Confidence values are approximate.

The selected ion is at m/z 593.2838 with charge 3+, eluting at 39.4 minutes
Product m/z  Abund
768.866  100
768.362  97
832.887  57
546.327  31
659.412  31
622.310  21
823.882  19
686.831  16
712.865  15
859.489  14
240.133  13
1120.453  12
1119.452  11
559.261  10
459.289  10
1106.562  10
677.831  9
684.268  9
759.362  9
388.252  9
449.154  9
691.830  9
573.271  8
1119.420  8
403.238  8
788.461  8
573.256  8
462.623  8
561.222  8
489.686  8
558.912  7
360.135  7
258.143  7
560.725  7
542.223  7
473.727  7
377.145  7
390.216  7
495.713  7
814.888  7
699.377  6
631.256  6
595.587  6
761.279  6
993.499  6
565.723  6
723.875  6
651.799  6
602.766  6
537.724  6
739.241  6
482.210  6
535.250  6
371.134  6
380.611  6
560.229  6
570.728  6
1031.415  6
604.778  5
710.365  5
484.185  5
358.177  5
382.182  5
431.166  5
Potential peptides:
* LEYEHSC[Carbamidomethyl]AELSALQK - 99%
Mods: carbamidomethylation on C7
Chemical formula: C76H120N20O27S
Calculated monoisotopic mass: 1776.8352 Da
Bonds covered: 11 of 14
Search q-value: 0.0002
Fragment ions:
mz,ion
258.14,y2-17
388.25,y3
459.29,y4
535.25,b4
546.33,y5
560.23,b9^2
622.31,y11^2
659.41,y6
677.83,y12-18^2
686.83,y12^2
759.36,y13-18^2
768.36,y13^2
768.87,y13^2 iso1
788.46,y7
823.88,y14-18^2
832.89,y14^2
859.49,y8
1106.56,y10
1119.45,b9
1120.45,b9 iso1

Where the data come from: The sample under study is from Adineta vaga. The sample: material: whole animal soluble protein extract. Digestion was done with trypsin. Instrument of acquisition: timsTOF Pro.